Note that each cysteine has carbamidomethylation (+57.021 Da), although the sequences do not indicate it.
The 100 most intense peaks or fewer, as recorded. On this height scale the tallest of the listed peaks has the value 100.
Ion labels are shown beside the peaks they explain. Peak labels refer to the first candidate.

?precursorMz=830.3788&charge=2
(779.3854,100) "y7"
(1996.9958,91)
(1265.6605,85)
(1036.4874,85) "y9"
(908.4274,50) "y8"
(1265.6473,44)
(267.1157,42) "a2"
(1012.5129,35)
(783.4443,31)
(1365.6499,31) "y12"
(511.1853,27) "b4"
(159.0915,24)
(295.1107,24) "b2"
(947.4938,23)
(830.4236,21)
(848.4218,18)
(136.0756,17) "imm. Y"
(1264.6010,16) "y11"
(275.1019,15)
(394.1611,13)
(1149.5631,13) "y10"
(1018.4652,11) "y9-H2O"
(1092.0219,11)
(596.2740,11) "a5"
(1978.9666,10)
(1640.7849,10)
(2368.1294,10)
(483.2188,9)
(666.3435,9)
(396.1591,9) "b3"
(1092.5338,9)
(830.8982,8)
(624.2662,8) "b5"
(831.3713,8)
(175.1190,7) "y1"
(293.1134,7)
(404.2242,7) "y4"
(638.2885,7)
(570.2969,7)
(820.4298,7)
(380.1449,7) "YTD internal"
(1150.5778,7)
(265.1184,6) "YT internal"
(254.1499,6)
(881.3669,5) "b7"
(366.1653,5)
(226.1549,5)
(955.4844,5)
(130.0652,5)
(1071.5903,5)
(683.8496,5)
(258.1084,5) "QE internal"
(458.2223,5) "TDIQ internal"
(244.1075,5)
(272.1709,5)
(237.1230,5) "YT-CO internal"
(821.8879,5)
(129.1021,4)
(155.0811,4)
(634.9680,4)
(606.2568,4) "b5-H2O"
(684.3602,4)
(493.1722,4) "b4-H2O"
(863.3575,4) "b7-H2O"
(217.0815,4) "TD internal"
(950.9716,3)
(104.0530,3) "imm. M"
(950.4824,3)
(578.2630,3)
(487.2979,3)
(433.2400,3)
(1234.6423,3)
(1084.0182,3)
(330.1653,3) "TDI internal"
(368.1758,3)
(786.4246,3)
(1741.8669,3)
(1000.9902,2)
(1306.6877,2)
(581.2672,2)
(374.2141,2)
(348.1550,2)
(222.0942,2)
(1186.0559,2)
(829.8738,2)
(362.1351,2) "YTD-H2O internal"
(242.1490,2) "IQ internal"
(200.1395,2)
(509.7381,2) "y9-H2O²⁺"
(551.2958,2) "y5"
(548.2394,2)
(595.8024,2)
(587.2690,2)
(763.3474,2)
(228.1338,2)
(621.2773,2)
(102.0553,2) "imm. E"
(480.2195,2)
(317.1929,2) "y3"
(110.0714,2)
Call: MYTDIQEPMFSAAR
ID confidence: 99%
Alternative assignments: -
PTMs: none | Formula: C72H110N18O23S2 | Theoretical neutral mass: 1658.7433 Da | Error: -0.1 ppm | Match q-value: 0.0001 | Protein match: Ubiquilin-4 (UBQLN4, Q9NRR5) | Position in protein: 285-298 | Organism: Homo sapiens | Stretches of unproven order: M1-Y2, P8-M9

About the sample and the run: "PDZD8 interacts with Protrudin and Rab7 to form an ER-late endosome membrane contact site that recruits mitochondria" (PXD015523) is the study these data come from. The sample material stems from Homo sapiens. Experimental condition: strain: HCT116; material: cells; treatment: DSP crosslinking; extract: immunoprecipitation, on-bead tryptic digest. The sample was digested using trypsin. Note that the instrument was Q Exactive Plus. Fragment peaks have been charge-reduced to 1+ wherever their charge could be determined.